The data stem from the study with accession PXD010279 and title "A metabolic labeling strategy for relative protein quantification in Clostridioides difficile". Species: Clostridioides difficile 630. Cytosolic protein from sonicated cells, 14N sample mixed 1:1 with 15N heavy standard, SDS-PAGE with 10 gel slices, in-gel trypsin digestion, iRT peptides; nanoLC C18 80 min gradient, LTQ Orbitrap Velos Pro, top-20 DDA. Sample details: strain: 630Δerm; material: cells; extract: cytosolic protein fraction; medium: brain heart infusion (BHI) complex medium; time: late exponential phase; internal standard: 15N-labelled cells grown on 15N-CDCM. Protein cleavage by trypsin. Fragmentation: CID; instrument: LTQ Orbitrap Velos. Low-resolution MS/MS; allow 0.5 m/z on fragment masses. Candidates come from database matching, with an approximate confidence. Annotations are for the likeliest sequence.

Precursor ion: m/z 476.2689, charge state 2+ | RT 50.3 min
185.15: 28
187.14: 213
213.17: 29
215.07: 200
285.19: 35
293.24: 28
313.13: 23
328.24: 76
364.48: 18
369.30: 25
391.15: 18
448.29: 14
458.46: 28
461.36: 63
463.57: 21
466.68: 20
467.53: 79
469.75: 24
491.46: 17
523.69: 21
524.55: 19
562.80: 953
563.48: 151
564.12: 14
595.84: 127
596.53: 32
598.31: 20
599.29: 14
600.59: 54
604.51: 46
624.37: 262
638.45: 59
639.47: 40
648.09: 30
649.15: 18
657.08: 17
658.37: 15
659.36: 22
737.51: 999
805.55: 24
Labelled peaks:
* 461.36 = y(3)+ +WQK
* 624.37 = y(4)+ +Y
* 737.51 = y(5)+ +L
* 369.30 = y(5)++
* 215.07 = b(2)+ +TL
* 328.24 = b(3)+ +L
* 805.55 = b(6)+ +YWQ
* 659.36 = b(5)-H2O+
* 187.14 = a(2)+
* 467.53 = parent-H2O++
Peptide: TLLYWQK
Certainty: secure
Calculated monoisotopic mass: 950.5226 Da
Error: +0.7 ppm
Intensity explained: 50%
Measured neutral mass: 950.523 Da
Residues whose order the peaks leave open: T1-L2, W5-Q6